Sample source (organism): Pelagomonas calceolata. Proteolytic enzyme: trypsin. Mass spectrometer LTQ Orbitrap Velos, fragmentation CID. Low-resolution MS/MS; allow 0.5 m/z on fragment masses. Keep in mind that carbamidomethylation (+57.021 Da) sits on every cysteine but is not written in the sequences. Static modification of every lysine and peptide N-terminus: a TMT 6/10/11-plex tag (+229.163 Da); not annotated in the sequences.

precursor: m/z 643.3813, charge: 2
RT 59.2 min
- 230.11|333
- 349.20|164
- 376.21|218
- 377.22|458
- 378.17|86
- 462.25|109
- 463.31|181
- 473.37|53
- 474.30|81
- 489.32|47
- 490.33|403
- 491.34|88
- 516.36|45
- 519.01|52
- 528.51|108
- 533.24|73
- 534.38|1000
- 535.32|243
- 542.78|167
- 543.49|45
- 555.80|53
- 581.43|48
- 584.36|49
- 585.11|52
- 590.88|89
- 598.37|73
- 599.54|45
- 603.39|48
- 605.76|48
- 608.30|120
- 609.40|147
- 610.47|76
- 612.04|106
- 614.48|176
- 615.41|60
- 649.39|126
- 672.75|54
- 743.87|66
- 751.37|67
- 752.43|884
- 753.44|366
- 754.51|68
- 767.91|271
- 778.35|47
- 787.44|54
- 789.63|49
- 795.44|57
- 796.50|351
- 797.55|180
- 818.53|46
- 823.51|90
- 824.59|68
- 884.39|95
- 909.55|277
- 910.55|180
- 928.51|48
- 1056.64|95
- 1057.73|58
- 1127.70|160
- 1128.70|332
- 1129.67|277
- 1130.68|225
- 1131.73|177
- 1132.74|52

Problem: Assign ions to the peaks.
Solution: y1 +K = 376.21, y2 +S = 463.31, y3 +A = 534.38, y4 +D = 649.39, y5 +F = 796.50, y6 +L = 909.55, b1 +F = 377.22, b2 +L = 490.33, b4 +FD = 752.43, b5 +A = 823.51, b6 +S = 910.55, y3-H2O = 516.36, y5-H2O = 778.35, a1 = 349.20, a2 = 462.25, a3 = 609.40, a5 = 795.44, b1 13C = 378.17, b2 13C = 491.34, y3 13C = 535.32, b4 13C = 753.44, y5 13C = 797.55

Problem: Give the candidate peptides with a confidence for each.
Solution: FLFDASK, secure

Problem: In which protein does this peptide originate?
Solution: CCDC81 HU domain-containing protein (PECAL_4P02190, A0A8J2SU03), residues 183 to 189.

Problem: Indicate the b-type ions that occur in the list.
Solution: b1, b2, b4, b5 and b6.

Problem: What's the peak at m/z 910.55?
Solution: The ion b6 accounts for m/z 910.55: the first 6 residues (FLFDAS), charge 1+.

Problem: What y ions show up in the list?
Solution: y1, y2, y3, y4, y5 and y6.